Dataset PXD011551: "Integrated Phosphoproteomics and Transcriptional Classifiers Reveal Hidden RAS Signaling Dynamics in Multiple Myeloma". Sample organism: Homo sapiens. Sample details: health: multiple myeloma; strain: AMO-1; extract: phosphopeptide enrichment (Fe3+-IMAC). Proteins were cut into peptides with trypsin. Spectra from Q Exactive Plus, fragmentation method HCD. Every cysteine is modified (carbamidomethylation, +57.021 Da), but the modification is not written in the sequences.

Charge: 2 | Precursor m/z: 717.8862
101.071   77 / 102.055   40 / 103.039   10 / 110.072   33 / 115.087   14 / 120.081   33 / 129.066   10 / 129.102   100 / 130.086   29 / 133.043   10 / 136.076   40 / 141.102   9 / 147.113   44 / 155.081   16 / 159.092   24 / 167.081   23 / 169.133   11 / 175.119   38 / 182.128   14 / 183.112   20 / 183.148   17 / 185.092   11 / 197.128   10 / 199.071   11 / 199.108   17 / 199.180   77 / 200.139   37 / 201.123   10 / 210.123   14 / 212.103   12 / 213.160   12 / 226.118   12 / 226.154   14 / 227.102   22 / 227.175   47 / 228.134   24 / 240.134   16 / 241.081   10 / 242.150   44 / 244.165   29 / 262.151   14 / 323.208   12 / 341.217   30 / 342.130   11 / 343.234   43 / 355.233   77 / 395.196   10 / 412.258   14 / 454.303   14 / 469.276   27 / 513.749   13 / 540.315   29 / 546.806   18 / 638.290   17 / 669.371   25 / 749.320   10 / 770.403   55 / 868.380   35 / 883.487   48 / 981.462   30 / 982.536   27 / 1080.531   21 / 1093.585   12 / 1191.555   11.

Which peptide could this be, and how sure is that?
ILQVLTEAGS[Phospho]PVK
Match confidence: 0.99

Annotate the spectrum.
y1-H2O+: 129.102
imm. Q: 101.071
b3+: 355.233
a2+: 199.180
y8-H3PO4+: 770.403
y9-H3PO4+: 883.487
b2+: 227.175
y1+: 147.113
y3+: 343.234
imm. E: 102.055
y8+: 868.380
y9+: 981.462
internal-LQV: 341.217
y1-NH3+: 130.086
y6-H3PO4+: 540.315
y5-H3PO4+: 469.276
y10+: 1080.531
y6+: 638.290
y4-H3PO4+: 412.258
b4+: 454.303
y11-NH3+: 1191.555
y7-H2O+: 749.320

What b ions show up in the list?
b2, b3 and b4.

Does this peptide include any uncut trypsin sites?
None.